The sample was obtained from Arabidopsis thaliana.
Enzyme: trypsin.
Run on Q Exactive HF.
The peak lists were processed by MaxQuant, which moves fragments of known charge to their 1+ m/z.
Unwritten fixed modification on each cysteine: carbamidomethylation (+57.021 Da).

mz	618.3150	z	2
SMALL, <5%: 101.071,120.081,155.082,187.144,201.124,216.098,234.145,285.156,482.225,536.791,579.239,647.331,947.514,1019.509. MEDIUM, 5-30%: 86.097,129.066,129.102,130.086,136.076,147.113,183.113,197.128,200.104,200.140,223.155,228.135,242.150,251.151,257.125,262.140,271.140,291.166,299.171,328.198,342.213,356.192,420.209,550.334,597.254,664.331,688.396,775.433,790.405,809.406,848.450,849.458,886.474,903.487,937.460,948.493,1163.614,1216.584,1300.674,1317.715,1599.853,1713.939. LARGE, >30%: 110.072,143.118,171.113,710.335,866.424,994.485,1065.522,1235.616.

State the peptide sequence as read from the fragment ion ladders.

From precursor m/z 618.3150 and charge 2+, the neutral mass comes to 1234.615 Da.

Here is the y series, read from the C-terminus and starting from water plus a proton (19.018):
y1 147.113: +128.095 = K
y2 262.140: +115.027 = D
y4 482.225: +220.085 = perhaps G + Y (order unknown)
y5 597.254: +115.029 = perhaps D
y6 710.335: +113.081 = L/I
y7 809.406: +99.071 = V
y8 866.424: +57.018 = G
y9 937.460: +71.036 = A
y10 994.485: +57.025 = G
y11 1065.522: +71.037 = A
Remainder from the last y ion to MH+: 170.10 = perhaps A + V, or G + L/I (order unknown)

b ions in order from the N-terminus, measured from a proton (1.007):
b2 171.113: +170.106 = perhaps A + V, or G + L/I (order unknown)
b3 242.150: +71.037 = A
b4 299.171: +57.021 = G

Sequence with mass gaps: (170.106 Da)AGAGVL(115.029 Da)(220.085 Da)DK. Leu and Ile weigh the same, so both are written L.

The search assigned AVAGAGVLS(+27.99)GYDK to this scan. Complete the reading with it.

AV weighs 170.106, for the gap of 170.106.
S(+27.99) weighs 115.027, for the gap of 115.029.
GY weighs 220.085, for the gap of 220.085.
Whole peptide: calculated 1234.619 Da, measured 1234.615.

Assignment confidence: strong
Peaks accounted for:
| m/z | ion |
|---|---|
| 86.097 | imm L/I |
| 101.071 | internal AG-CO |
| 129.066 | internal AG |
| 129.102 | y1-H2O |
| 130.086 | y1-NH3 |
| 136.076 | imm Y |
| 143.118 | a2 |
| 147.113 | y1 |
| 171.113 | b2 |
| 200.104 | internal AGA |
| 228.135 | internal VAG |
| 242.150 | b3 |
| 257.125 | internal AGAG |
| 262.140 | y2 |
| 285.156 | internal GAGV |
| 299.171 | b4 |
| 482.225 | y4 |
| 579.239 | y5-H2O |
| 597.254 | y5 |
| 710.335 | y6 |
| 809.406 | y7 |
| 866.424 | y8 |
| 937.460 | y9 |
| 994.485 | y10 |
| 1065.522 | y11 |